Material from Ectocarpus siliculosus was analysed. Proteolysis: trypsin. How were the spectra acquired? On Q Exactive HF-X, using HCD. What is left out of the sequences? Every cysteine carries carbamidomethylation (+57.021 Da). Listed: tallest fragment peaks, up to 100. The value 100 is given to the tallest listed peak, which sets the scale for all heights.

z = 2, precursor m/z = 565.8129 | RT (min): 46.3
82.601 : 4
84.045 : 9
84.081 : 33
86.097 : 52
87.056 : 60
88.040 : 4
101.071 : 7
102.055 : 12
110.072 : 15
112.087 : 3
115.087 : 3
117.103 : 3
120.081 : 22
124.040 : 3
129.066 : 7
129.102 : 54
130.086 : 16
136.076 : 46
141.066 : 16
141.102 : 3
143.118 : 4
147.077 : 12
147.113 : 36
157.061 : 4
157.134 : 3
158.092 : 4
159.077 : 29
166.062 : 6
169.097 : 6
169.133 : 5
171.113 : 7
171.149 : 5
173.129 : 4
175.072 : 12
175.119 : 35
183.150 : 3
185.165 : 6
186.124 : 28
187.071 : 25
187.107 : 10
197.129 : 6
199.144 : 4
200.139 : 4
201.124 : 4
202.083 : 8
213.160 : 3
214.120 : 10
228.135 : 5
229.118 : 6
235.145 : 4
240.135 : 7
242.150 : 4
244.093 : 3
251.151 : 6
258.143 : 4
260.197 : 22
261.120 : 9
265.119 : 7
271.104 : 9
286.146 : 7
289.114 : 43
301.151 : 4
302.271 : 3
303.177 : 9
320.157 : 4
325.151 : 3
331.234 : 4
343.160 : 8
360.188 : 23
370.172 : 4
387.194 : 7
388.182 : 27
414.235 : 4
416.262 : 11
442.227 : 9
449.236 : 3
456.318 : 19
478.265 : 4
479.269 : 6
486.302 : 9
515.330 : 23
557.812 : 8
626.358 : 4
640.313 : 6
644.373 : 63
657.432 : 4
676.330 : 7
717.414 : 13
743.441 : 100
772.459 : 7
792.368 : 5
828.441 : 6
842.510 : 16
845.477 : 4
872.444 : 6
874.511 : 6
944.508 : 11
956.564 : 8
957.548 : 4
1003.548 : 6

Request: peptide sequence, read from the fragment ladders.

The precursor sits at m/z 565.8129 with charge 2+, so the neutral mass is 1129.611 Da.

y series, C-terminal residue first, counted from water plus a proton (19.018):
y1 175.119: +156.101 = R
y2 303.177: +128.058 = Q
y3 416.262: +113.085 = L/I
y4 515.330: +99.068 = V
y5 644.373: +129.043 = E
y6 743.441: +99.068 = V
y7 842.510: +99.069 = V
How far from the last y ion to MH+? 288.11 = a gap that may be C(+57.02) + K, or C(+57.02) + Q (this step gives no order)

Reading from the N-terminal end, the b series starts at a proton (1.007):
b2 175.072: +174.065 = perhaps S + S
b3 289.114: +114.042 = N
b4 388.182: +99.068 = V
b? 828.441: +440.259 = an unassigned stretch
From the final b ion to the full peptide (MH+, water subtracted): 284.17 = a gap that may be Q + R (this step gives no order)

Sequence with mass gaps: [174.065]NVVEVLQR. L stands for leucine or isoleucine, which have the same mass.

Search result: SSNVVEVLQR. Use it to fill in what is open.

Gap 174.065 -> SS (174.064)
Total: 1129.609 Da calculated, 1129.611 Da from the precursor.

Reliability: near certain
Fragment annotation: imm(E-H2O) (84.045); imm(L/I) (86.097); imm(N) (87.056); imm(Q) (101.071); imm(E) (102.055); imm(R-NH3) (112.087); a2 (147.077); b2-H2O (157.061); y1-NH3 (158.092); b2 (175.072); y1 (175.119); a3 (261.120); b3-H2O (271.104); b3 (289.114); internal SNV (301.151); y2 (303.177); a4 (360.188); b4-H2O (370.172); b4 (388.182); y3 (416.262); internal NVVE (442.227); y4 (515.330); y5-H2O (626.358); y5 (644.373); y6 (743.441); b8 (828.441); y7 (842.510)